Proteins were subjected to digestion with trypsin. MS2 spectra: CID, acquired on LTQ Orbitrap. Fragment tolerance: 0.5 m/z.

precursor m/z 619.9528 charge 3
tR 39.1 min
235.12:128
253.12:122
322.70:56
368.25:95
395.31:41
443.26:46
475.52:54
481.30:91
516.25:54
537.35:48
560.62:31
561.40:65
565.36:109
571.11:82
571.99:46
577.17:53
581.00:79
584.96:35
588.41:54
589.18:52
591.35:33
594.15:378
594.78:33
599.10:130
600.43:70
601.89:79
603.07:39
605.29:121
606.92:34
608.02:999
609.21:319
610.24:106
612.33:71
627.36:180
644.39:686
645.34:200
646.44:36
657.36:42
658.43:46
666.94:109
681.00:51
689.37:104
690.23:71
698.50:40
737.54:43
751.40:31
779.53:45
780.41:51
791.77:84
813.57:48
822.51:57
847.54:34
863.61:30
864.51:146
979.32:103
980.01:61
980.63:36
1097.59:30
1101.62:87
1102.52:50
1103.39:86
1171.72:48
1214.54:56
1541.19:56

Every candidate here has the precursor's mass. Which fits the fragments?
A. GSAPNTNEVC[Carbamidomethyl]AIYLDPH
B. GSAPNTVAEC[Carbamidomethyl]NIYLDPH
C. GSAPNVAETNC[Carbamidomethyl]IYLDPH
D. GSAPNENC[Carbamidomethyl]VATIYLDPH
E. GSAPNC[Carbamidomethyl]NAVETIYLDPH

B - GSAPNTVAEC[Carbamidomethyl]NIYLDPH. Matches (b and y ions) = 8 for A, 11 for B, 9 for C, 8 for D and 7 for E.

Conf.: 0.99
Matched peaks: [(253.12, "y_2"), (368.25, "y_3"), (481.30, "y_4"), (644.39, "y_5"), (322.70, "y_5^2+"), (516.25, "y_8^2+"), (581.00, "y_9^2+"), (627.36, "b_7"), (698.50, "b_8"), (1101.62, "b_11"), (608.02, "b_12^2+"), (689.37, "b_13^2+"), (235.12, "y_2-H2O"), (599.10, "b_12-H2O^2+"), (645.34, "y_5 13C"), (1102.52, "b_11 13C")]